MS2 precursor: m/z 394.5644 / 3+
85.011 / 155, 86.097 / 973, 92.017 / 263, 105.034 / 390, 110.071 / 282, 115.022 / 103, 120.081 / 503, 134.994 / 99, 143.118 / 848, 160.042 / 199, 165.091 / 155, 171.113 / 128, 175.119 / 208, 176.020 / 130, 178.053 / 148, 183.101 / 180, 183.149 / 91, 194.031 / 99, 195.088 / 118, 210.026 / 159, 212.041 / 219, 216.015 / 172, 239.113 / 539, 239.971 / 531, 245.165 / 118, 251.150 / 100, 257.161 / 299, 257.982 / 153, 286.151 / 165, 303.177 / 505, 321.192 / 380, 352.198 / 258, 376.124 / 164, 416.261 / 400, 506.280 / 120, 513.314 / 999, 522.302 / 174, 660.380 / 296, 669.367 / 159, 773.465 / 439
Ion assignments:
| m/z | ion |
|---|---|
| 86.097 | imm(L/I) |
| 110.071 | imm(H) |
| 120.081 | imm(F) |
| 143.118 | a2 |
| 171.113 | b2 |
| 175.119 | y1 |
| 239.113 | TH internal |
| 251.150 | HL internal |
| 257.161 | y4 2+ |
| 286.151 | y2-NH3 |
| 303.177 | y2 |
| 352.198 | ITH internal |
| 416.261 | y3 |
| 513.314 | y4 |
| 522.302 | b5 |
| 660.380 | y5 |
| 669.367 | b6 |
| 773.465 | y6 |
Matches:
* GITHLFPIQR - high, 99%
Monoisotopic mass: 1180.6717 Da | Error: -0.3 ppm | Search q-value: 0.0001 | Residues the ladder does not order: G1-I2, T3-H4

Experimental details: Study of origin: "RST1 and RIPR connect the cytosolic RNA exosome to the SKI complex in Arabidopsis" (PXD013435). Taxonomy: Arabidopsis thaliana. Flower buds lysed in Tris/NaCl/Triton buffer; anti-GFP (or anti-HA control) magnetic microbead IP on MACS columns; on-bead elution, trypsin digestion; nanoLC-MS/MS on EASY-nLC 1000 with Q Exactive Plus. Enzymatic digestion was performed using trypsin.